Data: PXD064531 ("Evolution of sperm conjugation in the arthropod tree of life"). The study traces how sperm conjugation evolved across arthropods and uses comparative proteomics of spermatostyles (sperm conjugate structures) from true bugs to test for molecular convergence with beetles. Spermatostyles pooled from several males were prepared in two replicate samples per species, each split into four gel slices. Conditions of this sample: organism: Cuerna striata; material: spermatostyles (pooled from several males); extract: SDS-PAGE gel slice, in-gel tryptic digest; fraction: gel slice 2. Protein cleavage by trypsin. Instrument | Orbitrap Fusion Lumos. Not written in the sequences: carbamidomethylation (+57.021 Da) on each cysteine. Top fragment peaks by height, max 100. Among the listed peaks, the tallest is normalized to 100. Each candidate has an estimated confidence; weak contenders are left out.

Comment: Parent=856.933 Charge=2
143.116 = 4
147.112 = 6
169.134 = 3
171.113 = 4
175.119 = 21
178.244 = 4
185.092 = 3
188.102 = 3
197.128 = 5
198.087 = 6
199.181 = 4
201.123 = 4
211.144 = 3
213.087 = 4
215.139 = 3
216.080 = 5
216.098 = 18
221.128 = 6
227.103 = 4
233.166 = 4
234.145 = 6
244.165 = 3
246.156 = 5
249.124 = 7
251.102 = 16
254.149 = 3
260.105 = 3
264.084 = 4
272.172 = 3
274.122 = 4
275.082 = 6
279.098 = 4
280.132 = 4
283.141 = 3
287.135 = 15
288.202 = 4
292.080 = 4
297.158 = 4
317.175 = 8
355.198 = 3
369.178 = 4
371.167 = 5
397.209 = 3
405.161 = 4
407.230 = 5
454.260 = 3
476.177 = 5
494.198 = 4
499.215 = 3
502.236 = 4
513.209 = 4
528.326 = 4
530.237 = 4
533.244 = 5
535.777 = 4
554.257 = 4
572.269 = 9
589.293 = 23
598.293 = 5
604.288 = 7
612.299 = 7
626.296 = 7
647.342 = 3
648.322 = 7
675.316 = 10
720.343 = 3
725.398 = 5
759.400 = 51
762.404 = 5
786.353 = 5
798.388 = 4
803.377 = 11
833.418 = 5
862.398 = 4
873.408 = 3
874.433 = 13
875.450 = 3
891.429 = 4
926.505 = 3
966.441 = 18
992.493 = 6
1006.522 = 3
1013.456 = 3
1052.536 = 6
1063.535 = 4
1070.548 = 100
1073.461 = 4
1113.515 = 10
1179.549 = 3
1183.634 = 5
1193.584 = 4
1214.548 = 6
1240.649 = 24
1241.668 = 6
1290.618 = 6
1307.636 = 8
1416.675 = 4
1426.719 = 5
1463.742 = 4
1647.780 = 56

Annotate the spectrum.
{"y1 +R": 175.119, "y5": 589.293, "y7 +GI": 759.400, "y8 +D": 874.433, "y10 +PV": 1070.548, "y10++": 535.777, "y11 +L": 1183.634, "y12 +G": 1240.649, "b2 +TN": 216.098, "b3 +A": 287.135, "b5 +WG": 530.237, "y5-NH3": 572.269, "y10-H2O": 1052.536, "b2-H2O": 198.087, "b5-NH3": 513.209, "b6-NH3": 626.296, "a2": 188.102, "internal PV-CO": 169.134, "internal GL": 171.113, "internal PV": 197.128, "internal LP": 211.144, "internal PE": 227.103, "internal PVDG": 369.178, "internal GIPE": 397.209}

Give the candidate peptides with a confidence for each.
- TNAWGLPVDGIPESTR: 99%

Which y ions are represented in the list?
y1, y5, y7, y8, y10, y11 and y12.

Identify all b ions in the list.
b2, b3 and b5.